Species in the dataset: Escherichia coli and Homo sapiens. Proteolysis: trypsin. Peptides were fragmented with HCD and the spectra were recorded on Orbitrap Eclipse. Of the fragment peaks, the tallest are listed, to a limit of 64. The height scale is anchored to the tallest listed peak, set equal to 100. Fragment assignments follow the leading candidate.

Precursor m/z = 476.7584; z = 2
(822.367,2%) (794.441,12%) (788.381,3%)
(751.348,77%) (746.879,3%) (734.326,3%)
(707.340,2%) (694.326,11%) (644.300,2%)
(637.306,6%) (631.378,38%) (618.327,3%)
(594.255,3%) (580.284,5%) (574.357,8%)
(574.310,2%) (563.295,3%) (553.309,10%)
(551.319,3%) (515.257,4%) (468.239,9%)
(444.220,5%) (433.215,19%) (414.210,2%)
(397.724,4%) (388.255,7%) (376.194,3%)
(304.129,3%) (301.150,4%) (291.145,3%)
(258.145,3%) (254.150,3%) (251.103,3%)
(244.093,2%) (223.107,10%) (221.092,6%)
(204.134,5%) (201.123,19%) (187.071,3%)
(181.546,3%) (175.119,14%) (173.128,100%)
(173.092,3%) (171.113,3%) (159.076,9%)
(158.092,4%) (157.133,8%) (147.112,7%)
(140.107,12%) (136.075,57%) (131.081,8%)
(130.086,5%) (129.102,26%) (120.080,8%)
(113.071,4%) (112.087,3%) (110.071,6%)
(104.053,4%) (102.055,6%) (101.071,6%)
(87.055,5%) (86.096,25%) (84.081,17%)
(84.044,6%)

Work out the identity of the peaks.
- 147.112: y1
- 204.134: y2
- 388.255: y3
- 574.357: y5
- 631.378: y6
- 794.441: y7
- 397.724: y7++
- 159.076: b2
- 129.102: y1-H2O
- 130.086: y1-NH3
- 304.129: b3-H2O
- 131.081: a2
- 84.081: immonium K-NH3
- 136.075: immonium Y

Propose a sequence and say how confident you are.
ASYGVSK(+56.03)GK (90%)

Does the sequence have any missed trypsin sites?
The peptide contains none.

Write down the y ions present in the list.
y1, y2, y3, y5, y6 and y7.

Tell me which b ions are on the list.
b2.

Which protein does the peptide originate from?
Heterogeneous nuclear ribonucleoprotein U (HNRNPU, Q00839, Homo sapiens), residues 325 to 333.